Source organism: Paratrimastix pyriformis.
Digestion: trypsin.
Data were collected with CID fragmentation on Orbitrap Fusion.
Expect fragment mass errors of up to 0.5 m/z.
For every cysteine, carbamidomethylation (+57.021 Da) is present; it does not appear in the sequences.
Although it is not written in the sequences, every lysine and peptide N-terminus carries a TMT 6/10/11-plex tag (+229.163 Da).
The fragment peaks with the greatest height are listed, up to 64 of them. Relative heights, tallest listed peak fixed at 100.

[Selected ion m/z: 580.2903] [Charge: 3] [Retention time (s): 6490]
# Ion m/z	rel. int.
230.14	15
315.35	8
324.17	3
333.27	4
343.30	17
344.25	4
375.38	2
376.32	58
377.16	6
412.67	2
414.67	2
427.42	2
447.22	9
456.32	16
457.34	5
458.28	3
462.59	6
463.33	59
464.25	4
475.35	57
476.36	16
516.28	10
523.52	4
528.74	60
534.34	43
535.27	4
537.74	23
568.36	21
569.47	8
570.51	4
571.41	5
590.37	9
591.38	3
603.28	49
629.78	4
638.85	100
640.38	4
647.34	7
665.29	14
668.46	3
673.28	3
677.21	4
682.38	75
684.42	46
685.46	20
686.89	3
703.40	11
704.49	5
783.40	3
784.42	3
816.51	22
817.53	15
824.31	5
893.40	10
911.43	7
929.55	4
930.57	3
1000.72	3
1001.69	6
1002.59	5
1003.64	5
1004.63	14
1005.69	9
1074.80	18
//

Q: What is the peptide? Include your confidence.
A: {"DNSMFSYMASK": "99%"}

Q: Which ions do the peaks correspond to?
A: b9^2 at 638.85, b10^2 at 682.38, b7-H2O^2 at 528.74, y2 at 463.33, y1 at 376.32, b8^2 at 603.28, y3 at 534.34, b7^2 at 537.74, b6^2 at 456.32, b2^2 at 230.14, y4 at 665.29, b6-H2O at 893.40, y3-H2O at 516.28, b6-H2O^2 at 447.22, b6 at 911.43, y4-H2O at 647.34, y1 M+1 at 377.16, b5 at 824.31, b4 at 677.21, y4^2 at 333.27, y2 M+1 at 464.25, y3 M+1 at 535.27, b9-H2O^2 at 629.78, b10-H2O^2 at 673.28, b5^2 at 412.67, y5^2 at 414.67

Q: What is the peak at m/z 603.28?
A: m/z 603.28, ion b8^2, the first 8 residues (DNSMFSYM), charge 2+.

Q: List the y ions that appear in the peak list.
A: y1, y2, y3, y4 and y5.

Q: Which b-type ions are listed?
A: b2, b4, b5, b6, b7, b8, b9 and b10.

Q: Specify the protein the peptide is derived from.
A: Heat shock cognate protein 80 (PAPYR_10230, A0ABQ8UAM0), residues 598 to 608.